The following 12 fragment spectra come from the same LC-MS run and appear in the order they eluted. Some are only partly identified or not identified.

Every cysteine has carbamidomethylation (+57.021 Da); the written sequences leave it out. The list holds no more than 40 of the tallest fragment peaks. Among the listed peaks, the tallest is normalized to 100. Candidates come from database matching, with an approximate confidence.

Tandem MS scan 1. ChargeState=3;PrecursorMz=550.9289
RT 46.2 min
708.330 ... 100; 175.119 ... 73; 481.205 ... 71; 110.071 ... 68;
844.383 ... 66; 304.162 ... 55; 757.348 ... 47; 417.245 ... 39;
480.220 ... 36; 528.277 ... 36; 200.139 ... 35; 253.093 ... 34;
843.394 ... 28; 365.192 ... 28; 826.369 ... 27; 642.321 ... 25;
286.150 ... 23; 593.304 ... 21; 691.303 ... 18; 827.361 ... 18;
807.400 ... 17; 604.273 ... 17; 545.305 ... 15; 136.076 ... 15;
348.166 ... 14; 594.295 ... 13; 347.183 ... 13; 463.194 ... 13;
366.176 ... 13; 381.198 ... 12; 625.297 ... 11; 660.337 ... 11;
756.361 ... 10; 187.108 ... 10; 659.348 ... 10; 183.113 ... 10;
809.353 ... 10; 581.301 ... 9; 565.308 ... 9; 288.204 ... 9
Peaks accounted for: -
Suggested sequence: no peptide assigned

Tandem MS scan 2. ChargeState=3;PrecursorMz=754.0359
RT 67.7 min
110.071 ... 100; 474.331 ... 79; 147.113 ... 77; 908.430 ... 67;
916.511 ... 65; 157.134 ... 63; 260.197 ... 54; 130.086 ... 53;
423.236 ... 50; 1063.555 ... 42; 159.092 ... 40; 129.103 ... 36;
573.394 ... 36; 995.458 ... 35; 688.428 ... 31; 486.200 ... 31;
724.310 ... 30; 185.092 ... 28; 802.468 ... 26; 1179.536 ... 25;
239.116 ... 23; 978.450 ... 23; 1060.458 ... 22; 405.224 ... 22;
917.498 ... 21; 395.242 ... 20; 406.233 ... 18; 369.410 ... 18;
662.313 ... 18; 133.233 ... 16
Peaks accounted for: 110.07 is imm. H, 474.33 is y4, 147.11 is y1, 908.43 is b8, 916.51 is y8, 157.13 is a2, 260.20 is y2, 130.09 is y1-NH3, 423.24 is b4, 1063.56 is y9, 159.09 is imm. W, 129.10 is y1-H2O, 573.39 is y5, 995.46 is b9, 688.43 is y6, 486.20 is int PSWN(deam), 185.09 is int PS, 802.47 is y7, 1179.54 is b11-H2O, 239.12 is int TH, 405.22 is b4-H2O, 395.24 is a4
Suggested sequence: AITHPSWN(deam)STTM(ox)NNDVTLLK (probable)

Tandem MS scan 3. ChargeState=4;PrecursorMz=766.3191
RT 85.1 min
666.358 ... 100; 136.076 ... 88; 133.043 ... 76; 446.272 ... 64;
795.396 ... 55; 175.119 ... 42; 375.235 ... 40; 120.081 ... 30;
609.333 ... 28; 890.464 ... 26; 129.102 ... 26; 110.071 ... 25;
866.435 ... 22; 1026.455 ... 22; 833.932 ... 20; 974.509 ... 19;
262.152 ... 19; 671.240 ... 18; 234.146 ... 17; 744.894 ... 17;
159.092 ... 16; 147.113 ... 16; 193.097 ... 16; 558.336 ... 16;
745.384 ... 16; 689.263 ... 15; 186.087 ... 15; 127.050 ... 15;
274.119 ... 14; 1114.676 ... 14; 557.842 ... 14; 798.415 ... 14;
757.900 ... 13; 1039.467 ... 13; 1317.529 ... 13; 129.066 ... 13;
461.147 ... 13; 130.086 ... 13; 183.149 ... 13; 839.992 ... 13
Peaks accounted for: 666.36 is y6, 136.08 is imm. Y, 133.04 is imm. C(cam), 446.27 is y4, 795.40 is y7, 175.12 is y1, 375.24 is y3, 609.33 is y5, 110.07 is imm. H, 866.44 is y8, 1026.46 is y9, 262.15 is y2, 689.26 is b7-H2O, 186.09 is int GQ, 274.12 is int LC, 1317.53 is y11, 461.15 is int CGQD
Suggested sequence: GN(deam)CSSTVCGQDLQSHLCMCAEGYALSR (favoured) / GNCSSTVCGQ(deam)DLQSHLCMCAEGYALSR (outside chance) / GNCSSTVCGQDLQ(deam)SHLCMCAEGYALSR (outside chance)

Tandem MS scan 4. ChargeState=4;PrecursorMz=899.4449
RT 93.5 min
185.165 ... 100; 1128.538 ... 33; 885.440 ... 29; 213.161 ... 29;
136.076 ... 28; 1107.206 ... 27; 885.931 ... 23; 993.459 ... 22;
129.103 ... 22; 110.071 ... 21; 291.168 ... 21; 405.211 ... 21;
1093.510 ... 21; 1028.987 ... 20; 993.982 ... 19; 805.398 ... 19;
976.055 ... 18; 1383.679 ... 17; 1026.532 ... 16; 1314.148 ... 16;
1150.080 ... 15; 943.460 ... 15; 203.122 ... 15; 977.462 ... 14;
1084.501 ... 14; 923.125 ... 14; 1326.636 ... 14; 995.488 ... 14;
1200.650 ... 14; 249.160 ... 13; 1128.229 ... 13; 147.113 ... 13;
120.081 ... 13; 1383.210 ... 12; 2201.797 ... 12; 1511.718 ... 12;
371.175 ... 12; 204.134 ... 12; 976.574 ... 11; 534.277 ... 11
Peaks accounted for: 185.17 is a2, 885.44 is y16^2, 213.16 is b2, 993.46 is y9, 129.10 is y1-H2O, 110.07 is imm. H, 291.17 is y3, 405.21 is y4, 1028.99 is y19^2, 1314.15 is y24^2, 1084.50 is y20-NH3^2, 147.11 is y1, 204.13 is y2
Suggested sequence: VIDGM(ox)TVVHSIELQATDGHDRPLTN(deam)CSIINSGK (favoured) / VIDGM(ox)TVVHSIELQATDGHDRPLTNCSIIN(deam)SGK (outside chance)

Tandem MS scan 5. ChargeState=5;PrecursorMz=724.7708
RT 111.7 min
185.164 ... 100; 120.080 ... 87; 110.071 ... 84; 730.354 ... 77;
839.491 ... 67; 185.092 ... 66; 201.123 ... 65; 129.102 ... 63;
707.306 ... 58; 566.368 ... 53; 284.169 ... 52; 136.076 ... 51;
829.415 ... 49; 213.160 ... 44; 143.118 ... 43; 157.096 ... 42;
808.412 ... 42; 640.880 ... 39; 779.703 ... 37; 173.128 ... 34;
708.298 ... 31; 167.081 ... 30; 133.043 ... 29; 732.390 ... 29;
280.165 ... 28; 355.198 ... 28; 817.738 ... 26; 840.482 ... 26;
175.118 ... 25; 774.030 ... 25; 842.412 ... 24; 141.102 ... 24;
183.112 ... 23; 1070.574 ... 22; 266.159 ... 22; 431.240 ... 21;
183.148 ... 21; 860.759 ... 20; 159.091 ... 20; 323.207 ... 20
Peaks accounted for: 185.16 is a2, 120.08 is imm. F, 110.07 is imm. H, 730.35 is y6, 129.10 is y1-H2O, 284.17 is y2, 829.42 is y7, 213.16 is b2, 355.20 is int PSLG, 1070.57 is y9, 266.16 is y2-H2O
Suggested sequence: VLPSLGISNVFTSHADLSGISNHSN(deam)IQVSEMVHK selected as M+1 (outside chance) / VLPSLGISN(deam)VFTSHADLSGISNHSNIQVSEMVHK selected as M+1 (outside chance)

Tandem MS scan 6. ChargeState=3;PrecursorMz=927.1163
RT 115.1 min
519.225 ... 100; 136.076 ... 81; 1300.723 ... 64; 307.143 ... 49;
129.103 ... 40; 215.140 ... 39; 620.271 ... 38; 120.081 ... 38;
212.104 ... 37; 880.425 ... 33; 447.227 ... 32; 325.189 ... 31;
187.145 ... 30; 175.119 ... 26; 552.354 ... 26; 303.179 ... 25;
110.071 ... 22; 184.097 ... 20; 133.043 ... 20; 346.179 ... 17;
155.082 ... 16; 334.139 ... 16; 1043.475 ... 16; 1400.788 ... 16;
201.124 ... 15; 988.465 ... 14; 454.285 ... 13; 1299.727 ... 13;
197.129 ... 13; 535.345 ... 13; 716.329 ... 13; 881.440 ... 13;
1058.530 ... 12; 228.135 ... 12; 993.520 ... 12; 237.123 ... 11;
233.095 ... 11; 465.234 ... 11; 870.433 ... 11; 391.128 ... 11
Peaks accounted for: 519.23 is y4, 136.08 is imm. Y, 307.14 is y2, 129.10 is y1-H2O, 215.14 is b2, 620.27 is y5, 120.08 is imm. F, 880.43 is y7, 447.23 is b4-H2O, 187.15 is a2, 133.04 is imm. C(cam), 1043.48 is y17-NH3^2, 201.12 is int SI, 197.13 is b2-H2O, 716.33 is y6-NH3, 228.14 is int VQ, 465.23 is b4
Suggested sequence: ITYSIVQTNCSKEN(deam)FLFLTPDCK (uncertain) / ITYSIVQTN(deam)CSKENFLFLTPDCK (outside chance) / ITYSIVQ(deam)TNCSKENFLFLTPDCK (outside chance)

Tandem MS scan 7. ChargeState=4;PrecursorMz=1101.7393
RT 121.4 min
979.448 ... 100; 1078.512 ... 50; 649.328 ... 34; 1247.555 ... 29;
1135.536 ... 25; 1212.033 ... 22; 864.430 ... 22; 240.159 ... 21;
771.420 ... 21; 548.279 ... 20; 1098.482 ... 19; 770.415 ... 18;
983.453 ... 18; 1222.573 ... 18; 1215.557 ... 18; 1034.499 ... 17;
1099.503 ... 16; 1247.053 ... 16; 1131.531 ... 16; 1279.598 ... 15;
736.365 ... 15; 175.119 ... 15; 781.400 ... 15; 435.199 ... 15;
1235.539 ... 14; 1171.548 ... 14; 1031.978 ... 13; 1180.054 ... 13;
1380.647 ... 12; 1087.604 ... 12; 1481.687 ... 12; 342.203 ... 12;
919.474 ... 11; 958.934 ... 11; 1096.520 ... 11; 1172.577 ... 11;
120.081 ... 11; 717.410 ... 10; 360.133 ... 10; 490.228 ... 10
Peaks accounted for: 979.45 is b8, 1078.51 is b9, 649.33 is b5, 1247.56 is y20^2 isotope, 1135.54 is b10, 864.43 is b7, 548.28 is b4, 1098.48 is y9, 983.45 is y8, 1222.57 is b11, 1247.05 is y20^2, 1131.53 is y18^2, 1279.60 is b12, 736.37 is b6, 175.12 is y1, 781.40 is y6, 435.20 is b3, 1235.54 is y10, 1171.55 is y10-CH4SO, 1031.98 is y16^2, 1380.65 is b13, 1481.69 is y12-CH4SO, 120.08 is imm. F, 717.41 is y6-CH4SO, 360.13 is int QAC, 490.23 is b8^2
Suggested sequence: RYN(deam)LTSQDVGSGTSNNSQACAQFLEQYFHDSDLAQFM(ox)R selected as M+1 (probable)

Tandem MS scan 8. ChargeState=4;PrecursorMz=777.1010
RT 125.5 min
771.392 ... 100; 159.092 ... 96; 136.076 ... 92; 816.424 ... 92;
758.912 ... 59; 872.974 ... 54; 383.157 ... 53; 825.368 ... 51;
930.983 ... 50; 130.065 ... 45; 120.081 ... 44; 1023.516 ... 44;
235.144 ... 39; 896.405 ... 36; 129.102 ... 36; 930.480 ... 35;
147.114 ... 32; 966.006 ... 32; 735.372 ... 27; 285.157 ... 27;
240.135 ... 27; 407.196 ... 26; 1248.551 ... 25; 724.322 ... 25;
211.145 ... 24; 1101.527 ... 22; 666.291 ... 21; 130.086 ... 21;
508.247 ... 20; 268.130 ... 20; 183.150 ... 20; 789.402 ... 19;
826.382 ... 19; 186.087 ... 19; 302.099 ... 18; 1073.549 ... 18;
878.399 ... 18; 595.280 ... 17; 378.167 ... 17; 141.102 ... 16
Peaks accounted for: 159.09 is imm. W, 136.08 is imm. Y, 825.37 is y7, 120.08 is imm. F, 235.14 is a2, 896.41 is y8, 129.10 is y1-H2O, 147.11 is y1, 1248.55 is y11-H2O, 724.32 is y6, 130.09 is y1-NH3, 878.40 is y8-H2O, 595.28 is y5, 378.17 is b3
Suggested sequence: VYDPLYCESVHN(deam)FTLPSWATEDTMTK (uncertain)

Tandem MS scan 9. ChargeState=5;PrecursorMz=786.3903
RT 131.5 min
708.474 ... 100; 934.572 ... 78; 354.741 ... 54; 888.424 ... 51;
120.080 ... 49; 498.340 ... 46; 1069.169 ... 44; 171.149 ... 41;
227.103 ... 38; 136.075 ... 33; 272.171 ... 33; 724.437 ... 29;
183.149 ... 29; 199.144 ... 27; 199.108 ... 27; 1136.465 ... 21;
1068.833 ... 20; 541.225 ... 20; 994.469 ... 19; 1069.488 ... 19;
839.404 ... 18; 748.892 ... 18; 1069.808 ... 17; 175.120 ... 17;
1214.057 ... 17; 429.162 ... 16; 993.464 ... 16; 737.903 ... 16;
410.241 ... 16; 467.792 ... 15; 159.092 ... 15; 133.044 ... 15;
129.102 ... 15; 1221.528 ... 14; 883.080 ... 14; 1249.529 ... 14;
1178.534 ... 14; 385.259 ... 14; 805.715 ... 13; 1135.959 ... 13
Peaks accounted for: 708.47 is y6, 934.57 is y8, 354.74 is y6^2, 888.42 is y23^3, 120.08 is imm. F, 498.34 is y4, 1069.17 is y28^3 isotope, 171.15 is a2, 227.10 is int PE, 272.17 is y2, 724.44 is b8, 199.14 is b2, 199.11 is int PE-CO, 1068.83 is y28^3, 839.40 is y22^3, 748.89 is y13^2, 175.12 is y1, 429.16 is int PEDS, 993.46 is y26^3, 467.79 is y8^2, 133.04 is imm. C(cam), 385.26 is y3, 805.72 is y21^3
Suggested sequence: VVAQGVGIPEDSIFTMADRGECVPGEQEPEPILIPR, carrying a sodium ion in place of a proton (+21.982 Da) at an undetermined site (uncertain)

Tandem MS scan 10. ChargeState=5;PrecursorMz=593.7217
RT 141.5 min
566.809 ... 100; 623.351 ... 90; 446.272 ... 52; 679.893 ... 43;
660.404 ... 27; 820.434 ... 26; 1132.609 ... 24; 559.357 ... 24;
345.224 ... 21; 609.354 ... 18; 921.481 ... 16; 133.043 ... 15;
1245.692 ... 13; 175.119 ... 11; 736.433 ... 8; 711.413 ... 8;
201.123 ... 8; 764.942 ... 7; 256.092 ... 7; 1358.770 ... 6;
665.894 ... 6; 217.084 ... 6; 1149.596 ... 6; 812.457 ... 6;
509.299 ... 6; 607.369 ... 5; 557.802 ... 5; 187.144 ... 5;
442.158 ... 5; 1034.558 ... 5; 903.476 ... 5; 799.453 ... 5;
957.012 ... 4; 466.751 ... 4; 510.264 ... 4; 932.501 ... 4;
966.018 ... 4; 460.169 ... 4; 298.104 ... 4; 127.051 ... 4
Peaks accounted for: 566.81 is b10^2, 623.35 is b11^2, 446.27 is y4, 679.89 is b12^2, 660.40 is y6, 820.43 is y7, 1132.61 is b10, 559.36 is y5, 345.22 is y3, 921.48 is y8, 133.04 is imm. C(cam), 1245.69 is b11, 175.12 is y1, 736.43 is b13^2, 201.12 is b2, 764.94 is b14^2, 1358.77 is b12, 217.08 is int SE, 1149.60 is y10, 509.30 is b9^2, 607.37 is b5, 557.80 is b10-H2O^2, 1034.56 is y9, 903.48 is y8-H2O, 799.45 is b15-H2O^2, 957.01 is b18-H2O^2, 966.02 is b18^2
Suggested sequence: LSLHRPALEDLLLGSEAN(deam)LTCTLTGLR (probable)

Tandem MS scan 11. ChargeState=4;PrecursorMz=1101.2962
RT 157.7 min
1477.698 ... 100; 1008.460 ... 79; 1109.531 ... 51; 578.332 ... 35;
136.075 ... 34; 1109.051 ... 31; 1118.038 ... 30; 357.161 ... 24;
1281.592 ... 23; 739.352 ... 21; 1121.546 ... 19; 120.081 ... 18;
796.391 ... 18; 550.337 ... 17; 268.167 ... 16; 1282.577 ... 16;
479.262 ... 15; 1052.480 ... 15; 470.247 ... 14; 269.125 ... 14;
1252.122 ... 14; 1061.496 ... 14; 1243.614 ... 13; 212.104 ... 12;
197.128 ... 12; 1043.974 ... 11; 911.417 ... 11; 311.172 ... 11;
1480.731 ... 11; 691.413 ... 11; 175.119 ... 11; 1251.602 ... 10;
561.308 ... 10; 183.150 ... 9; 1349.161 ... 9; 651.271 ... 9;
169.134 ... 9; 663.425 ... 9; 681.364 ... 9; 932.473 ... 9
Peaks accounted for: 1477.70 is y12, 1008.46 is y8, 1109.53 is b20-NH3^2, 578.33 is int PLGPNV, 136.08 is imm. Y, 1109.05 is b20-H2O^2, 1118.04 is b20^2, 357.16 is int PVC, 1281.59 is y10, 739.35 is y12^2, 1121.55 is y9, 120.08 is imm. F, 796.39 is y6, 268.17 is int PLG, 479.26 is int PLGPN, 1052.48 is b19-H2O^2, 470.25 is int LPVC, 269.13 is int GPN, 1061.50 is b19^2, 212.10 is int PN, 197.13 is int PV, 911.42 is y7, 311.17 is int PNV, 175.12 is y1, 1251.60 is b23^2, 651.27 is b12^2, 169.13 is int PV-CO, 681.36 is y5
Suggested sequence: QNESHN(deam)FSGDIALLELQHSIPLGPNVLPVCLPDN(deam)ETLYR (uncertain) / QN(deam)ESHNFSGDIALLELQHSIPLGPNVLPVCLPDN(deam)ETLYR (outside chance) / Q(deam)NESHNFSGDIALLELQHSIPLGPNVLPVCLPDN(deam)ETLYR (outside chance)

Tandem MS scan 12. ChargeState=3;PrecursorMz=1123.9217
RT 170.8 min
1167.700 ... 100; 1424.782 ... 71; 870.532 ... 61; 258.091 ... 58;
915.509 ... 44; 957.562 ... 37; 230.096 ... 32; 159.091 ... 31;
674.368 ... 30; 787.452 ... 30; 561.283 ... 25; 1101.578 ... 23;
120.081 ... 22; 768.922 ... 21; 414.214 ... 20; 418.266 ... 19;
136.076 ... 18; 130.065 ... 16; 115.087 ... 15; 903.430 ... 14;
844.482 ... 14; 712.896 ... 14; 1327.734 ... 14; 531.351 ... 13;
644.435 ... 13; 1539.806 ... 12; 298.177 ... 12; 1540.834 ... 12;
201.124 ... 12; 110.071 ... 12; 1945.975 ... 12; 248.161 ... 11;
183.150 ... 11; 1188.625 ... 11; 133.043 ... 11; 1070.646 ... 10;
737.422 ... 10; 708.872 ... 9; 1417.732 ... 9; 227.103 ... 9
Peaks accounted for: 1167.70 is y11, 1424.78 is y13, 870.53 is y8, 258.09 is int PC, 915.51 is b8, 957.56 is y9, 230.10 is int PC-CO, 159.09 is imm. W, 674.37 is b5, 787.45 is b6, 561.28 is b4, 120.08 is imm. F, 414.21 is b3, 418.27 is y4, 136.08 is imm. Y, 712.90 is y13^2, 1327.73 is y12, 531.35 is y5, 644.44 is y6, 1539.81 is y14, 298.18 is int PLS, 201.12 is y4-NH3^2, 110.07 is imm. H, 1945.98 is b17, 248.16 is y2, 1188.63 is b10, 133.04 is imm. C(cam), 1070.65 is y10, 708.87 is b12^2, 227.10 is int PE
Suggested sequence: LYHFLLGAWSLN(deam)ATELDPCPLSPELLGLTK (probable)

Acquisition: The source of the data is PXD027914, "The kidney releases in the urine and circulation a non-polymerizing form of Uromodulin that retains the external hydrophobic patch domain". Species sampled: Homo sapiens. The sample: material: urine; method: Orbitrap Exploris 480, FAIMS 3 compensation voltages, 180 min gradient. The digest was prepared with trypsin. Method used for fragmentation: HCD.